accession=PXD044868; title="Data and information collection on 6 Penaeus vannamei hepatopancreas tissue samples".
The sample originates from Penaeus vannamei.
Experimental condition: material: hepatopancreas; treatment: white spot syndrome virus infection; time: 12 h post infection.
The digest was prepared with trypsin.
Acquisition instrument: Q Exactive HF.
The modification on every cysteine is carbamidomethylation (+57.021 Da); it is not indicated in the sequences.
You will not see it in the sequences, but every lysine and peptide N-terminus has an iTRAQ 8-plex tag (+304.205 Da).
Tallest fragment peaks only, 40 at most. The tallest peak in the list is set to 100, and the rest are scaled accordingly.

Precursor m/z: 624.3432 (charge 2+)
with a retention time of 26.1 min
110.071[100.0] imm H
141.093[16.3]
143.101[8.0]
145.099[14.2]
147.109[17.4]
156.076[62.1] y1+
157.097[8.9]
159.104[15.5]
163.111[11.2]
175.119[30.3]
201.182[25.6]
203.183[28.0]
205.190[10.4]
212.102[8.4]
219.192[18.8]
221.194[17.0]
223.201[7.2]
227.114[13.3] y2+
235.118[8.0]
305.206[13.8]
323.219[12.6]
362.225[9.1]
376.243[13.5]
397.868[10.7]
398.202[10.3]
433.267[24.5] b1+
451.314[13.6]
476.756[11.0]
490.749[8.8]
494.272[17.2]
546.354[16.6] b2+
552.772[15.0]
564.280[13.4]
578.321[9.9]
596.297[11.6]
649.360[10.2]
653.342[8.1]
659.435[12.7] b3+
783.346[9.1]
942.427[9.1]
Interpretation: QIITTCAH
Estimated confidence: 0.98
Modifications: only the fixed ones
Matched intensity: 34%
Organism: Penaeus vannamei
Observed mass: 1246.672 Da
Termini: one end was not made by the enzyme